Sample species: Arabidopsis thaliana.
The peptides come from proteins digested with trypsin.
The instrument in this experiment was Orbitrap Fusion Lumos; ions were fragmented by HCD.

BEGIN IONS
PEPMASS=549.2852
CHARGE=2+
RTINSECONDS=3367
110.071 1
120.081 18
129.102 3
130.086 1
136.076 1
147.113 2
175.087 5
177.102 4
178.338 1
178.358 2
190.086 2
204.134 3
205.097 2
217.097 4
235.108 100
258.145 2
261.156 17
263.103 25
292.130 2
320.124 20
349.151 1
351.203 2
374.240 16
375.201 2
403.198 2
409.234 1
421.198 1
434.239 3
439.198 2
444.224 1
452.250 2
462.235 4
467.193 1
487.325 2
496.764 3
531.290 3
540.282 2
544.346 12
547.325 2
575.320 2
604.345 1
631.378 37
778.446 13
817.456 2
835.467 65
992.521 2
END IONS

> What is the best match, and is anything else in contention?
DFGFSGILGGK, near certain, 99%

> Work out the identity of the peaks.
mz,ion
147.113,y1
204.134,y2
261.156,y3
374.240,y4
487.325,y5
544.346,y6
631.378,y7
778.446,y8
835.467,y9
263.103,b2
320.124,b3
467.193,b4
129.102,y1-H2O
130.086,y1-NH3
817.456,y9-H2O
409.234,y9-H2O++
235.108,a2
292.130,a3
439.198,a4
540.282,p-H2O++
177.102,internal FG-CO
205.097,internal FG
258.145,internal SGI
349.151,internal GFSG
120.081,F immonium

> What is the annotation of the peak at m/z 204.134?
m/z 204.134 represents y2, namely the last 2 residues (GK), charge 1+.

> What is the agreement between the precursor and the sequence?
The m/z should be 549.2849 in theory, so the error is +0.5 ppm.

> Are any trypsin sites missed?
Zero missed sites.

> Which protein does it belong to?
Pectin acetylesterase 11 (PAE11, Q9FH82), residues 93 to 103; the same sequence is also encoded elsewhere (other genes: 6).